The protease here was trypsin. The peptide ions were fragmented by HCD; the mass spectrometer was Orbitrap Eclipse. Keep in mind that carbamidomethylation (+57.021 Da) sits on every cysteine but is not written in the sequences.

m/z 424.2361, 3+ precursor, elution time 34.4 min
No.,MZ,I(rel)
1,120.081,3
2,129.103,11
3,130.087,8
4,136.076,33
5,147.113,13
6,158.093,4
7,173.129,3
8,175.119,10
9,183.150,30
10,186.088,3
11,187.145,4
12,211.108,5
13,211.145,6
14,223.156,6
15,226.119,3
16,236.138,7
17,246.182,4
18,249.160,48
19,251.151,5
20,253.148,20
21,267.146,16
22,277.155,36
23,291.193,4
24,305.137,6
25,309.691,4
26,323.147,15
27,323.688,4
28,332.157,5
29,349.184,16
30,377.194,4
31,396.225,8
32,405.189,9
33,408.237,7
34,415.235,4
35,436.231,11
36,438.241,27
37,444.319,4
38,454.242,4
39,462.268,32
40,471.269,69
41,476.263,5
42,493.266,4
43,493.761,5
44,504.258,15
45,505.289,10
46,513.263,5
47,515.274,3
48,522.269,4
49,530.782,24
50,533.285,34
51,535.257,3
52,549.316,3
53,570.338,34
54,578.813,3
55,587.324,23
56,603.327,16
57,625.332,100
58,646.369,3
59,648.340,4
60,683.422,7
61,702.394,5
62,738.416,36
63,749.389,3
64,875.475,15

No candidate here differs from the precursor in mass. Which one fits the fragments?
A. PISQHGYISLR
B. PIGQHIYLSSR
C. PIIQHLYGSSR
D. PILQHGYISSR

Select B (PIGQHIYLSSR). A count of matched b and y ions gives 4 for A, 15 for B, 5 for C and 9 for D.

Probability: 0.99
What each peak is: Y immonium 136.076, y1-NH3 158.093, y1 175.119, a2 183.150, internal-GQ 186.088, b2 211.145, internal-HI-CO 223.156, internal-IY-CO 249.160, internal-HI 251.151, b5 2+ 267.146, internal-IY 277.155, internal-GQH 323.147, b6 2+ 323.688, y3-NH3 332.157, y3 349.184, b4 396.225, internal-IGQH 436.231, y7 2+ 438.241, y4 462.268, y8-H2O 2+ 493.266, y8-NH3 2+ 493.761, a5 505.289, b5-H2O 515.274, y9-NH3 2+ 522.269, y9 2+ 530.782, b5 533.285, y10-NH3 2+ 578.813, y10 2+ 587.324, y5 625.332, b6 646.369, y6 738.416, y7 875.475